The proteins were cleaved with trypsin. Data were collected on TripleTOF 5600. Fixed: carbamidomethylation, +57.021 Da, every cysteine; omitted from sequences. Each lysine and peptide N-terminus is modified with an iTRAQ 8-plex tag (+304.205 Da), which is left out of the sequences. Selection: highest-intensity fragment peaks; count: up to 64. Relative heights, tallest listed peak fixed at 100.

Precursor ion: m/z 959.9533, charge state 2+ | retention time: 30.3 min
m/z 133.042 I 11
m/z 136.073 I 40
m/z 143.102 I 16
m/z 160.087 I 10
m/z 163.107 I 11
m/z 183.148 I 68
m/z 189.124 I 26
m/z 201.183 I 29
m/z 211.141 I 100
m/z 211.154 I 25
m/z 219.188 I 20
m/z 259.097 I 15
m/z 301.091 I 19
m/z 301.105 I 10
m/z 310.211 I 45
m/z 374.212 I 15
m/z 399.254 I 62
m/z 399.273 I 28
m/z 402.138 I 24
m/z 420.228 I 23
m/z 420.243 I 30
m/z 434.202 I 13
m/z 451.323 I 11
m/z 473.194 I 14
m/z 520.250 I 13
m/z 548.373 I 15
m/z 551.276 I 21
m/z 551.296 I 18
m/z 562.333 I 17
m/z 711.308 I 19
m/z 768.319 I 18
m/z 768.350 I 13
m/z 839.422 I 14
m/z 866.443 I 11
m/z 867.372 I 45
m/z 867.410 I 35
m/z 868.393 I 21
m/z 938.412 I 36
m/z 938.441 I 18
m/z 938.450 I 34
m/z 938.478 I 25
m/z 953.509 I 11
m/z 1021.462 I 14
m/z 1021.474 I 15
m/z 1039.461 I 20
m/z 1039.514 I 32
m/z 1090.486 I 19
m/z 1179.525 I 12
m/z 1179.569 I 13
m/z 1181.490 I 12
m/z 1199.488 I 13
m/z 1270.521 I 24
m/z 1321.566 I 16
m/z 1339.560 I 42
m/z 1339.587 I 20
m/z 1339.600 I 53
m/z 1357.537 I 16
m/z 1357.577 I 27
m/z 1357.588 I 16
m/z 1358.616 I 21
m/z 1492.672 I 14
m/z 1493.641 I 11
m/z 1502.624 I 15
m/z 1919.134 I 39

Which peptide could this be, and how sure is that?
- N(deam)MCGVATCASYPIVA | near certain

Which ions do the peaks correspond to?
133.042 → C(cam) immonium
136.073 → Y immonium
189.124 → y2
310.211 → int PIV
399.254 → y4
420.243 → b1
551.276 → b2
562.333 → y5
711.308 → b3
768.319 → b4
867.410 → b5
938.441 → b6
1021.474 → b7-H2O
1181.490 → b8-H2O
1339.587 → b10-H2O
1357.588 → b10
1502.624 → b11-H2O

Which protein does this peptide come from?
Thiol protease aleurain-like (Ahy_A03g013804, A0A445DW87), residues 349 to 363; number of other genes with the same peptide: 1.

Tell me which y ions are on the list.
y2, y4 and y5.

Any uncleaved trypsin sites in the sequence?
No, none.